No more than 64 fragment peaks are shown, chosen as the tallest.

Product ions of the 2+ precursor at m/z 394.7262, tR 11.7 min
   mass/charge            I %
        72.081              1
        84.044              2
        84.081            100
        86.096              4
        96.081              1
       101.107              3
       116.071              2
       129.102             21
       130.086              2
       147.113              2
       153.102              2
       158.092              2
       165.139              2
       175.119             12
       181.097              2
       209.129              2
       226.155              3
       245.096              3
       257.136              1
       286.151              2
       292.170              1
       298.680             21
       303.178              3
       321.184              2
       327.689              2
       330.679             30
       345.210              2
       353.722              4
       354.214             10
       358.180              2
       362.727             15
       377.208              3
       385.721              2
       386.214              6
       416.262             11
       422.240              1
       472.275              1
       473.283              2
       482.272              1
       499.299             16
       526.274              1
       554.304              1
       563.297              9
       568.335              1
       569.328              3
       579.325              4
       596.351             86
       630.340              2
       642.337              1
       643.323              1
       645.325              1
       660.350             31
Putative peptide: KPM[Oxidation]AGIR, 98%
Modified residues: oxidation on M3 | Calculated mass: 787.4374 Da | Share of listed intensity explained: 80% | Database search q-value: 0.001 | Source protein: Uncharacterized protein (KIW84_041842, A0A9D5ARR9) | Protein positions: 93-99 | Neutral mass: 787.438 Da | Order taken from the database: A4-I6
Marked peaks: [(84.081, "Imm-K-NH3"), (596.351, "y6-CH4SO"), (660.350, "y6"), (330.679, "y6 2+"), (298.680, "y6-CH4SO 2+"), (499.299, "y5-CH4SO"), (362.727, "parent-CH4SO 2+"), (175.119, "y1"), (416.262, "y4"), (563.297, "y5"), (386.214, "parent-NH3 2+"), (86.096, "Imm-L/I"), (101.107, "a1"), (226.155, "b2"), (158.092, "y1-NH3"), (209.129, "b2-NH3"), (385.721, "parent-H2O 2+"), (643.323, "y6-NH3")]

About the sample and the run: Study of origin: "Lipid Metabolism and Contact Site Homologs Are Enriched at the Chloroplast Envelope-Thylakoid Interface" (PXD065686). Sample origin: Lathyrus oleraceus. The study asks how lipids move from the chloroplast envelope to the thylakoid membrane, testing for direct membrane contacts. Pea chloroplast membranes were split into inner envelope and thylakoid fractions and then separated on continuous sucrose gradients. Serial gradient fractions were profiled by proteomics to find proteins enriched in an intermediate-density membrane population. Sample details: material: chloroplast membrane fraction; extract: sucrose gradient membrane fraction, in-gel tryptic digest. Enzyme used for proteolysis: trypsin. Spectra from Orbitrap Eclipse.